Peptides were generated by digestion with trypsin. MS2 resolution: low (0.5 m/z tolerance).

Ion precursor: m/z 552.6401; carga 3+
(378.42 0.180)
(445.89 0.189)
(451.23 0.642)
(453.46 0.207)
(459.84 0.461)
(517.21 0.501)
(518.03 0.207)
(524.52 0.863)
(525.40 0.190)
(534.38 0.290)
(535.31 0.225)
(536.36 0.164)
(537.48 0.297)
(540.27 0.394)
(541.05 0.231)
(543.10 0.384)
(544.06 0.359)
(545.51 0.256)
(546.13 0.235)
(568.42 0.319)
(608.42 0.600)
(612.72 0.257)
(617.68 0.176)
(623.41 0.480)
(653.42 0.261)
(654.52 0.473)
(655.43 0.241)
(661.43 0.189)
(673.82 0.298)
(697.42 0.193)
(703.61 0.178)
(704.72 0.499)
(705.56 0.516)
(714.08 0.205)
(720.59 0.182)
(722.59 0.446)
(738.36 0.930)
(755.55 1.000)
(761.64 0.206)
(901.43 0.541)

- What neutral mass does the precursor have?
  The value is 1654.898 Da, the product of (m/z − 1.00728) and 3.

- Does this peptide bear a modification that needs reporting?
  None to report.

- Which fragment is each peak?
  y4 (524.52) | y5 +V (623.41) | y6 +D (738.36) | y7 +Y (901.43) | y7(2+) (451.23) | b5 (537.48) | b6 +A (608.42) | b7(2+) +F (378.42) | b8(2+) +Y (459.84) | b9(2+) +D (517.21) | b7 or b13(2+) (755.55) | y4 M+1 (525.40)

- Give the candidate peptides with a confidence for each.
  KPLVVAFYDVDYVK
How sure: very strong, 99%

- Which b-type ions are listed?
  b5, b6, b7, b8 and b9.